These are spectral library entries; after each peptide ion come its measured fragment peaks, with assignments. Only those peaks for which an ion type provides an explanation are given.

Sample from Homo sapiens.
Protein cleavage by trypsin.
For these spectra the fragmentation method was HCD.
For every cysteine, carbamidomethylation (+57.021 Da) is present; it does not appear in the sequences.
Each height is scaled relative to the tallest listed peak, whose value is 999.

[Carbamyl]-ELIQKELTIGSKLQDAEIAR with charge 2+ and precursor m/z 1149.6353
173.056|318 <b1>
175.119|150 <y1>
242.150|125 <internal-IQ>
246.156|97 <y2>
257.161|186 <internal-QK>
286.139|997 <b2>
355.233|111 <internal-LIQ>
359.240|132 <y3>
371.228|130 <a3>
399.223|473 <b3>
499.287|110 <internal-IQKE>
559.318|599 <y5>
674.344|125 <y6>
767.395|115 <b6-NH3>
784.419|302 <b6>
802.402|114 <y7>
886.497|246 <y16 2+>
897.506|85 <b7>
915.488|230 <y8>
941.521|84 <y17-H2O 2+>
942.020|125 <y17-NH3 2+>
950.528|179 <y17 2+>
1007.070|138 <y18 2+>
1043.587|174 <y9>
1063.610|105 <y19 2+>
1130.611|189 <y10>
1141.125|191 <p-NH3 2+>
1187.636|999 <y11>
1300.720|452 <y12>
1401.766|770 <y13>
1514.850|626 <y14>
1643.894|733 <y15>
1771.988|391 <y16>
1900.049|213 <y17>
Probability: 99%

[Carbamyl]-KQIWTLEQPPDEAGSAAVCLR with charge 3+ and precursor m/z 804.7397
133.043|102 <Imm-C(cam)>
175.119|276 <y1>
213.087|103 <internal-PD>
258.107|113 <internal-EQ>
413.250|98 <b3>
439.181|150 <internal-PPDE>
448.231|141 <y3>
618.336|178 <y5>
623.293|142 <y12 2+>
671.824|999 <y13 2+>
689.374|79 <y6>
833.429|357 <y8>
904.471|259 <y9>
1033.508|278 <y10>
1070.553|215 <b8>
1148.530|163 <y11>
1245.576|378 <y12>
1342.635|203 <y13>
Probability: 99%

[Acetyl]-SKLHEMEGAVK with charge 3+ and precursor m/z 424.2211
110.071|273 <Imm-H>
129.102|999 <y1-H2O>
130.086|672 <y1-NH3>
147.113|660 <y1>
240.135|100 <b2-H2O>
246.182|119 <y2>
258.146|114 <b2>
319.169|164 <b5 2+>
374.241|172 <y4>
450.716|154 <y8 2+>
477.722|145 <b8 2+>
503.282|157 <y5>
508.288|125 <b4>
609.336|182 <a5>
634.325|137 <y6>
637.328|159 <b5>
763.365|114 <y7>
954.436|102 <b8>
Probability: 99%